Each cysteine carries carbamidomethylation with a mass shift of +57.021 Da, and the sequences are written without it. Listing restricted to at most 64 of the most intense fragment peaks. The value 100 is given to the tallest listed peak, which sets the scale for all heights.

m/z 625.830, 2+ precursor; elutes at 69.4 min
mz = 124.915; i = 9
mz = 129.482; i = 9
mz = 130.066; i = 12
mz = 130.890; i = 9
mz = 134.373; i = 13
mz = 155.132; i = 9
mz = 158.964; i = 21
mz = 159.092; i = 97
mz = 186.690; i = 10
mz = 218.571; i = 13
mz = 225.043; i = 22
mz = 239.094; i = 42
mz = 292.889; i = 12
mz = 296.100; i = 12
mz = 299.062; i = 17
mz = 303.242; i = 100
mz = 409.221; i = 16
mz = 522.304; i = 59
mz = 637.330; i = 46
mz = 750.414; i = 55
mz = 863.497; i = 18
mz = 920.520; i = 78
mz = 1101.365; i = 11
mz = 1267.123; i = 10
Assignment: GSWGLLDLSFR
Reliability: 0.99
Modifications: none
Molecular formula: C58H87N15O16
Matched intensity: 53%
Backbone bonds with an ion: 6 of 10
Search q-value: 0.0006
Protein: Photosystem II assembly lipoprotein Ycf48 (ycf48, P73069)
Protein positions: 262-272
Measured neutral mass: 1249.645 Da
Stretches of unproven order: G1-W3, S9-R11
Assigned peaks: y3 at 409.22 | y4 at 522.30 | y5 at 637.33 | y6 at 750.41 | y7 at 863.50 | y8 at 920.52 | imm(W) at 159.09

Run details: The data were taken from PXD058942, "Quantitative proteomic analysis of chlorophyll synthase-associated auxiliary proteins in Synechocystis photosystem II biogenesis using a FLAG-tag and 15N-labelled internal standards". The sample was taken from Synechocystis sp. PCC 6803. The study examines how chlorophyll synthase (ChlG) associates with Ycf39 and the high-light-inducible proteins HliC and HliD during photosystem II biogenesis in Synechocystis. FLAG-tagged ChlG complexes were pulled down from thylakoid membranes and quantified by mass spectrometry against 15N-labelled artificial protein standards. The deposited runs are two replicate pulldowns from the HliC knock-out strain after a shift to high light. Conditions of this sample: strain: FLAG-ChlG/ΔchlG/ΔhliC; genotype: FLAG-tagged ChlG, chlG deletion, hliC knockout; material: thylakoid membranes; treatment: high light (300 µmol photons m-2 s-1); time: 2 h high light; medium: BG11; extract: anti-FLAG pulldown of FLAG-ChlG complexes. Proteins were digested with trypsin. MS/MS acquired on Q Exactive HF.